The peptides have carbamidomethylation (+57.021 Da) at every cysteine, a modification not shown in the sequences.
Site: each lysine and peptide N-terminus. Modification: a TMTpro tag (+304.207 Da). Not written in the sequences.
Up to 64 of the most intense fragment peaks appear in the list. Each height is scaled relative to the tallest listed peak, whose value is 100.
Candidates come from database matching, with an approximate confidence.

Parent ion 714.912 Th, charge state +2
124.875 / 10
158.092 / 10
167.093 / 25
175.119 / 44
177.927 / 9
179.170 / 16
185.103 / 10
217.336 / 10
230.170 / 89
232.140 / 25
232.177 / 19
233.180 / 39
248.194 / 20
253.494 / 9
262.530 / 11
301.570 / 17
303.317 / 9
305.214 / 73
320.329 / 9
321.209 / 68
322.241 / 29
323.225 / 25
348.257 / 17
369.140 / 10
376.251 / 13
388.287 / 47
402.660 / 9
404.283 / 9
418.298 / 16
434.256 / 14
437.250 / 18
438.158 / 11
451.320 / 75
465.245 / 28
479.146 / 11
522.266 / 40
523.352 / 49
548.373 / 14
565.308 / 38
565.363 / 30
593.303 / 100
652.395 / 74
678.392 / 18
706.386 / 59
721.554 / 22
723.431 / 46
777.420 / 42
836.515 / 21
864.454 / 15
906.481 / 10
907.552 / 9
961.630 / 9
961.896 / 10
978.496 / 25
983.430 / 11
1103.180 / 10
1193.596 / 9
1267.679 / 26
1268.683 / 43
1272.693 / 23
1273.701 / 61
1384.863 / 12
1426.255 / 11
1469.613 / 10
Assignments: y1 +K 451.320, y2 +N 565.363, y3 +S 652.395, y4 +A 723.431, y5 +L 836.515, y6 +A 907.552, b1 +C 465.245, b2 +G 522.266, b3 +A 593.303, b4 +L 706.386, b5 +A 777.420, b6 +S 864.454, b7 +N 978.496, a1 437.250, a3 565.308, a4 678.392, tag ion 305.214
Match: CGALASNK, firm, 99%
Elemental formula: C48[13C]14H107N13[15N]4O18S; Calculated monoisotopic mass: 1427.8052 Da; Bond coverage: 7 of 7; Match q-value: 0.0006; Protein's organism: Rattus norvegicus; Measured neutral mass: 1427.809 Da; Order taken from the database: none

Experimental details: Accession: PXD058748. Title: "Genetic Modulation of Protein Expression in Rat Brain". Species sampled: Rattus norvegicus. Sample conditions: material: whole brain. Peptides were produced with trypsin as the protease. For these measurements the instrument was Orbitrap Fusion and fragmentation was done by HCD.